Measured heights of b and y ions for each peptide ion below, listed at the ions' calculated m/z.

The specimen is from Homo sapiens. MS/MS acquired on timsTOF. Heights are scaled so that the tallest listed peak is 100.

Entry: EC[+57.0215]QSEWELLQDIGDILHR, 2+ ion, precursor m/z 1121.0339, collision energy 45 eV
538.346 <66%> y4
634.214 <100%> b5
710.394 <41%> y6
823.478 <33%> y7
949.336 <52%> b7
1066.564 <59%> y9
1179.648 <44%> y10
1607.854 <65%> y13

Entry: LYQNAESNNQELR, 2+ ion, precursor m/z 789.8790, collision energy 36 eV
519.256 <32%> b4
545.304 <61%> y4
590.293 <56%> b5
659.347 <52%> y5
719.336 <75%> b6
773.390 <58%> y6
860.422 <63%> y7
989.465 <77%> y8
1034.454 <70%> b9
1060.502 <28%> y9
1174.545 <100%> y10
1302.603 <69%> y11

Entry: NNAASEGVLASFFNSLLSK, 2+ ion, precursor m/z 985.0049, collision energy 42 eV
229.093 <41%> b2
234.145 <32%> y2
300.130 <31%> b3
347.229 <30%> y3
371.167 <51%> b4
458.199 <24%> b5
460.313 <21%> y4
547.345 <19%> y5
587.242 <62%> b6
644.263 <58%> b7
661.388 <26%> y6
743.332 <100%> b8
808.456 <23%> y7
856.416 <21%> b9
927.453 <25%> b10
955.525 <18%> y8
1014.485 <24%> b11
1042.557 <43%> y9
1113.594 <85%> y10
1161.553 <16%> b12
1226.678 <40%> y11
1308.622 <16%> b13
1325.746 <24%> y12
1382.768 <28%> y13
1511.810 <20%> y14
1598.842 <15%> y15

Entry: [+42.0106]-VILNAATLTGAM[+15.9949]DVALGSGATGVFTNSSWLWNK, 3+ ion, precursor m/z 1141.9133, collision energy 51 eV
447.235 <57%> y3
560.319 <100%> y4
641.814 <43%> y10^2+
746.398 <47%> y5
920.462 <42%> y7
998.500 <66%> y19^2+
1034.505 <50%> y8
1282.621 <63%> y10
1329.672 <23%> b13
1539.759 <75%> y13

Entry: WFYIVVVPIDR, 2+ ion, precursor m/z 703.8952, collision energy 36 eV
290.146 <50%> y2
334.155 <57%> b2
497.218 <87%> b3
500.283 <57%> y4
599.351 <75%> y5
610.302 <26%> b4
698.420 <100%> y6
709.371 <31%> b5
797.488 <89%> y7
808.439 <27%> b6
907.508 <14%> b7
910.572 <81%> y8
1073.635 <63%> y9
1220.704 <33%> y10

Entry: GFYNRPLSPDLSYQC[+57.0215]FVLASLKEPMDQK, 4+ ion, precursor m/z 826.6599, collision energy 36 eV
275.171 <32%> y2
368.160 <39%> b3
390.198 <54%> y3
424.724 <62%> b7^2+
468.240 <80%> b8^2+
482.203 <67%> b4
516.767 <95%> b9^2+
573.795 <54%> y10^2+
574.280 <64%> b10^2+
618.292 <44%> y5
630.337 <50%> y11^2+
630.822 <61%> b11^2+
638.305 <36%> b5
674.338 <84%> b12^2+
679.871 <49%> y12^2+
747.334 <37%> y6
753.405 <37%> y13^2+
755.870 <54%> b13^2+
833.421 <100%> y14^2+
848.441 <91%> b7
875.429 <34%> y7
897.450 <57%> y15^2+
935.473 <83%> b8
973.449 <50%> b16^2+
978.982 <43%> y16^2+
988.513 <38%> y8
1022.498 <75%> y17^2+
1022.983 <70%> b17^2+
1075.545 <49%> y9
1079.040 <33%> y18^2+
1079.525 <26%> b18^2+
1136.553 <29%> y19^2+
1146.582 <33%> y10
1147.553 <89%> b10
1185.079 <57%> y20^2+
1228.595 <28%> y21^2+
1259.666 <22%> y11
1260.637 <52%> b11
1347.669 <31%> b12
1457.717 <34%> b25^2+

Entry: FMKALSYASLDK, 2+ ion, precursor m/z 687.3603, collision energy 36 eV
262.140 <100%> y2
375.224 <53%> y3
478.248 <71%> b4
678.364 <61%> b6
696.356 <34%> y6
841.428 <58%> b7
999.497 <35%> b9
1112.581 <44%> b10
1226.645 <58%> y11

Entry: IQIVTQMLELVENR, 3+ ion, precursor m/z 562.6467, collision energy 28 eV
242.150 <78%> b2
289.162 <76%> y2
355.234 <40%> b3
418.204 <34%> y3
454.302 <62%> b4
517.273 <80%> y4
555.350 <38%> b5
630.357 <52%> y5
683.409 <41%> b6
759.400 <100%> y6
814.449 <55%> b7
872.484 <32%> y7
1003.524 <71%> y8
1131.583 <25%> y9

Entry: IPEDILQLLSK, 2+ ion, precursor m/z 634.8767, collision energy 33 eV
211.144 <57%> b2
234.145 <53%> y2
347.229 <32%> y3
455.214 <52%> b4
460.313 <63%> y4
568.298 <79%> b5
588.372 <47%> y5
681.382 <30%> b6
701.456 <47%> y6
809.440 <36%> b7
814.540 <42%> y7
922.524 <36%> b8
929.567 <50%> y8
1035.609 <26%> b9
1058.609 <100%> y9
1155.662 <54%> y10

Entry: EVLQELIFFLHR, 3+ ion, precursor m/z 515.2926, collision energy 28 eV
425.262 <18%> y3
473.287 <59%> y7^2+
537.808 <48%> y8^2+
572.330 <77%> y4
599.304 <47%> b5
601.838 <100%> y9^2+
712.388 <28%> b6
719.399 <85%> y5
832.483 <43%> y6
945.567 <36%> y7
1074.609 <23%> y8